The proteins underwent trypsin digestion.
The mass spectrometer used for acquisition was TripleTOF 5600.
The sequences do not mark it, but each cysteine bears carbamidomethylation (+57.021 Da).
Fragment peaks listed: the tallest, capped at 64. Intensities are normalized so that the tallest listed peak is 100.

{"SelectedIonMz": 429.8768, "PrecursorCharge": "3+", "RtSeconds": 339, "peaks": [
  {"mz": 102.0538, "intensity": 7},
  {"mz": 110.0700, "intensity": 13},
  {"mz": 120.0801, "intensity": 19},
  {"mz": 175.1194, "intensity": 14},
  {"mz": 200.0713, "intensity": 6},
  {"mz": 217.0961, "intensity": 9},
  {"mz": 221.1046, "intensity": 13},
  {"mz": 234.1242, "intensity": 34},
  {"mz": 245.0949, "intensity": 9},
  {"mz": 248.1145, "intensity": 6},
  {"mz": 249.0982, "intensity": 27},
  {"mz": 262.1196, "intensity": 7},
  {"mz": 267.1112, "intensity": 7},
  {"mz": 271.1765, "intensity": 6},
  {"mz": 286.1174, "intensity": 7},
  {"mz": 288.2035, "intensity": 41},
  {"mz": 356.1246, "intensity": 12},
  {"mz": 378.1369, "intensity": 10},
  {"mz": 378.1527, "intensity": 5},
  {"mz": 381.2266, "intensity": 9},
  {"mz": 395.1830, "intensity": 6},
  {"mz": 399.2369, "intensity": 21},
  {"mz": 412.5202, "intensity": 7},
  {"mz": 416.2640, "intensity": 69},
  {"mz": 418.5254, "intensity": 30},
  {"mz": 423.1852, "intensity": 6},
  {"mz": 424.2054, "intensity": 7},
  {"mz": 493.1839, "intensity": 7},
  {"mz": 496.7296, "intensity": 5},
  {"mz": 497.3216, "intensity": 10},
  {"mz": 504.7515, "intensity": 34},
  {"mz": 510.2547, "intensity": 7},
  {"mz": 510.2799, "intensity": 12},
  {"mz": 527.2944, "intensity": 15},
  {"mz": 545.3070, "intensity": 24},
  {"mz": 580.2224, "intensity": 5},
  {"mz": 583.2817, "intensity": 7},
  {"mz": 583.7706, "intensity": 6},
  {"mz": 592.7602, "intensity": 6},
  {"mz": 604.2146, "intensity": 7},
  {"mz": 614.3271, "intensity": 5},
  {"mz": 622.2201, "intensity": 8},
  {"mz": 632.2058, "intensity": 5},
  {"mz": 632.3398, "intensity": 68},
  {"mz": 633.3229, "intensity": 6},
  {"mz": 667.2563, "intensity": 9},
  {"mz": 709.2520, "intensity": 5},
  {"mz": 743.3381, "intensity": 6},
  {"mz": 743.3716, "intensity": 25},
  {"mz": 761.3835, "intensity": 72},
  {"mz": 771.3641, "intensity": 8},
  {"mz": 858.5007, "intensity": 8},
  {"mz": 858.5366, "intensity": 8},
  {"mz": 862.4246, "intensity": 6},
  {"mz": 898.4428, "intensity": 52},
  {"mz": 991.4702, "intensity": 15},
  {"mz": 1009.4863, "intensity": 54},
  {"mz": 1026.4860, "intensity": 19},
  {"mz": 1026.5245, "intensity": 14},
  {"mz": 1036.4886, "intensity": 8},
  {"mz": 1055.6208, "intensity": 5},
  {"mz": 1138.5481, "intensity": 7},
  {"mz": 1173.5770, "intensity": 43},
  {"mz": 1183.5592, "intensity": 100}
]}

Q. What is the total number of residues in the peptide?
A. Residue count: 10.

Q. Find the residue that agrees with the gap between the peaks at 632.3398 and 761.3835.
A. Here the gap is 129.0437, a match for glutamate (E) with its residue mass of 129.0426.

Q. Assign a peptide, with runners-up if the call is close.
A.
* NFQHESEQLR: 0.99

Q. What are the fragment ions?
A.
| m/z | ion |
|---|---|
| 761.3835 | y6 |
| 416.2640 | y3 |
| 632.3398 | y5 |
| 898.4428 | y7 |
| 1173.5770 | y9 |
| 288.2035 | y2 |
| 504.7515 | y8-18^2 |
| 234.1242 | a2 |
| 249.0982 | int. HE-18 |
| 743.3716 | y6-18 |
| 545.3070 | y4 |
| 399.2369 | y3-17 |
| 120.0801 | imm F |
| 527.2944 | y4-18 |
| 175.1194 | y1 |
| 110.0700 | imm H |
| 245.0949 | b2-17 |
| 267.1112 | int. HE |
| 262.1196 | b2 |
| 424.2054 | precursor-17^3 |
| 271.1765 | y2-17 |
| 614.3271 | y5-18 |

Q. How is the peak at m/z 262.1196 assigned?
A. m/z 262.1196 is b2: the first 2 residues (NF), charge 1+.

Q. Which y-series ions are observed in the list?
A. y1, y2, y3, y4, y5, y6, y7 and y9.

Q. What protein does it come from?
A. Myosin-3 (A0AAF5I395), residues 1357 to 1366; it is shared, with other genes numbering 1.

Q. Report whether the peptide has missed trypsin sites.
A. No.